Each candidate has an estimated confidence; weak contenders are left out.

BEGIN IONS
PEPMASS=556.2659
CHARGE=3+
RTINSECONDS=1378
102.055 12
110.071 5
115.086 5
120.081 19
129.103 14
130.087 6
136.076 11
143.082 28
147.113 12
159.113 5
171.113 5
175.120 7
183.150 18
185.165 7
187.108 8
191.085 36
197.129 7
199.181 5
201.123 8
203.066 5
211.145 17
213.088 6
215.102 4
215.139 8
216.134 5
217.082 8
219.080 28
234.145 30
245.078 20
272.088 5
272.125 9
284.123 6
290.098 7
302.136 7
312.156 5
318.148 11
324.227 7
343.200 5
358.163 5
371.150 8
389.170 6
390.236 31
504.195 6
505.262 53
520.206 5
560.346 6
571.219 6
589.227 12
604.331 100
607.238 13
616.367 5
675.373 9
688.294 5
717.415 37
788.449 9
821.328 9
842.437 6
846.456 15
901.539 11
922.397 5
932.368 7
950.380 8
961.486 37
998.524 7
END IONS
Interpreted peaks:
- y1 +K, 147.113
- y2 +S, 234.145
- y4 +GV, 390.236
- y5 +D, 505.262
- y6 +V, 604.331
- y7 +I, 717.415
- y8 +E, 846.456
- y9 +D, 961.486
- b2 +SM, 219.080
- b3 +V, 318.148
- b5 +SD, 520.206
- b6 +S, 607.238
- b8 +VD, 821.328
- b9 +E, 950.380
- y1-H2O, 129.103
- y1-NH3, 130.087
- y2-H2O, 216.134
- y4-NH3++, 187.108
- b6-H2O, 589.227
- b7-H2O, 688.294
- b9-H2O, 932.368
- a2, 191.085
- internal SD, 203.066
- internal VD, 215.102
- internal DE-CO, 217.082
- internal DE, 245.078
- internal SDS-H2O, 272.088
- internal VDG, 272.125
- internal VSD-H2O, 284.123
- internal SDS, 290.098
- internal VSD, 302.136
- internal DEI, 358.163
- internal VSDS, 389.170
- E immonium, 102.055
Top hit: SMVSDSVDEIVDGVSK (confident, 99%)
PTMs: none
Molecular formula: C68H115N17O29S
Matched intensity: 69%
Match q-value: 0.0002
Taxon: Vibrio cholerae
Measured neutral mass: 1665.776 Da

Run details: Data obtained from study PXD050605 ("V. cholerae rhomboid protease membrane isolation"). Species of origin: Vibrio cholerae O1 biovar El Tor str. N16961. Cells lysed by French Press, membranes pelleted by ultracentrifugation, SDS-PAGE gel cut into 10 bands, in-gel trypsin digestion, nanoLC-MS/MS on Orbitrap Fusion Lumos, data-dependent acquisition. Conditions of this sample: strain: N16961; material: membrane fraction; fraction: gel band 10. Protease used: trypsin. What were the spectra measured on? Orbitrap Fusion Lumos.